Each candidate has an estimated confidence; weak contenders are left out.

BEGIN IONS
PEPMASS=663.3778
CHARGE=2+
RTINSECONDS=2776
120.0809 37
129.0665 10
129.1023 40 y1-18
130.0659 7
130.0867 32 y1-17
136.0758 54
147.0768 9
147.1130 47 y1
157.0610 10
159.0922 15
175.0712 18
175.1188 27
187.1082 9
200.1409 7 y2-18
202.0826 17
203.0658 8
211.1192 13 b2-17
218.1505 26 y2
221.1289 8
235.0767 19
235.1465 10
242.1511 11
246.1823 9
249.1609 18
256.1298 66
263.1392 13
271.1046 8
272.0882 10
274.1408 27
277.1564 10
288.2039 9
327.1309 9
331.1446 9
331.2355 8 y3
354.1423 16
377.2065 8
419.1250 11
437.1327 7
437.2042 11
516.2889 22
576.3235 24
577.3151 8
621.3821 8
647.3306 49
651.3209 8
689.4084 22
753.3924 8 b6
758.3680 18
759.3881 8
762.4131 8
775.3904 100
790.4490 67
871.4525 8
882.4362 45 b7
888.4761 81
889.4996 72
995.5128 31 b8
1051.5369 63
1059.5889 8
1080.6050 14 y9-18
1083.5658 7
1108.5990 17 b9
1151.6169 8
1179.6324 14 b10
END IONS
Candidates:
* ARPELE(cam)ELLAK	40%
* ARPE(cam)LEELLAK	30%
Neutral mass: 1324.741 Da

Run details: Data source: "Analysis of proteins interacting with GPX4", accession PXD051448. Sample from Homo sapiens. The sample: strain: A375; material: cell lysate; genotype: empty vector; extract: anti-Flag immunoprecipitation. Digestion was done with trypsin. The spectra come from LTQ Orbitrap, and fragmentation was by HCD.